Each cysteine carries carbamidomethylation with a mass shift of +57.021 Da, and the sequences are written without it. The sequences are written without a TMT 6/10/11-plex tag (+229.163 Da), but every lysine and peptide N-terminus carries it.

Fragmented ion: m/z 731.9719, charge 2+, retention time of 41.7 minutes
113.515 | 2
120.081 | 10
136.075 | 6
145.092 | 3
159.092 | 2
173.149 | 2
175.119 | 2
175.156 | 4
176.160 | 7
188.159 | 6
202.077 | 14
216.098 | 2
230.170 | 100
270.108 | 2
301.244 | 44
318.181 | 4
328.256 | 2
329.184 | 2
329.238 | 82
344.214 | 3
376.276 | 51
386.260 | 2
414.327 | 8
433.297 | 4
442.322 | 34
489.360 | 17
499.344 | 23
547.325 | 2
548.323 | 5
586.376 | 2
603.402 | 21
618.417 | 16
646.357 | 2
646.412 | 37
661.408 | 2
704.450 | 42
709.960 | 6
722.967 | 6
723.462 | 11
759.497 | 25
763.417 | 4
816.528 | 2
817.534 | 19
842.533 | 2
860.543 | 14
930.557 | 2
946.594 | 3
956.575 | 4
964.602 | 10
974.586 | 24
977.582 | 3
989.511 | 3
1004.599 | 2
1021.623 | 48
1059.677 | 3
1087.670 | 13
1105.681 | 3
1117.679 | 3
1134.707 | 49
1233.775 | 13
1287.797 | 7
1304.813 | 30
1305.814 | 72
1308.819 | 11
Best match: VIGFITNIK
Conf.: firm
Also possible: -
Chemical formula: C64[13C]8H121N13[15N]2O16; Mass error: -2.2 ppm; Explained intensity: 76%; Bond coverage: 8 of 8; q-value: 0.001; Order not fixed by the main ion series: none
Marked peaks:
113.515 | 2 ?
120.081 | 10 F immonium
136.075 | 6 ?
145.092 | 3 ?
159.092 | 2 ?
173.149 | 2 ?
175.119 | 2 ?
175.156 | 4 ?
176.160 | 7 ?
188.159 | 6 ?
202.077 | 14 ?
216.098 | 2 int TN
230.170 | 100 cleaved tag
270.108 | 2 ?
301.244 | 44 a1
318.181 | 4 int IGF
328.256 | 2 ?
329.184 | 2 int ITN
329.238 | 82 b1
344.214 | 3 y4-NH3++
376.276 | 51 y1
386.260 | 2 ?
414.327 | 8 a2
433.297 | 4 ?
442.322 | 34 b2
489.360 | 17 y2
499.344 | 23 b3
547.325 | 2 ?
548.323 | 5 ?
586.376 | 2 y3-NH3
603.402 | 21 y3
618.417 | 16 a4
646.357 | 2 ?
646.412 | 37 b4
661.408 | 2 ?
704.450 | 42 y4
709.960 | 6 ?
722.967 | 6 precursor-H2O++
723.462 | 11 precursor-NH3++
759.497 | 25 b5
763.417 | 4 ?
816.528 | 2 ?
817.534 | 19 y5
842.533 | 2 b6-H2O
860.543 | 14 b6
930.557 | 2 ?
946.594 | 3 y6-H2O
956.575 | 4 b7-H2O
964.602 | 10 y6
974.586 | 24 b7
977.582 | 3 ?
989.511 | 3 ?
1004.599 | 2 y7-NH3
1021.623 | 48 y7
1059.677 | 3 a8
1087.670 | 13 b8
1105.681 | 3 ?
1117.679 | 3 y8-NH3
1134.707 | 49 y8
1233.775 | 13 ?
1287.797 | 7 ?
1304.813 | 30 ?
1305.814 | 72 ?
1308.819 | 11 ?

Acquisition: Material from Chryseobacterium sp. P567 was analysed. Sample conditions: strain: WX1; material: cells; time: 24 h; medium: doxycycline degradation medium. Digestion protease: trypsin. Instrument = Orbitrap Exploris 480; fragmentation = HCD.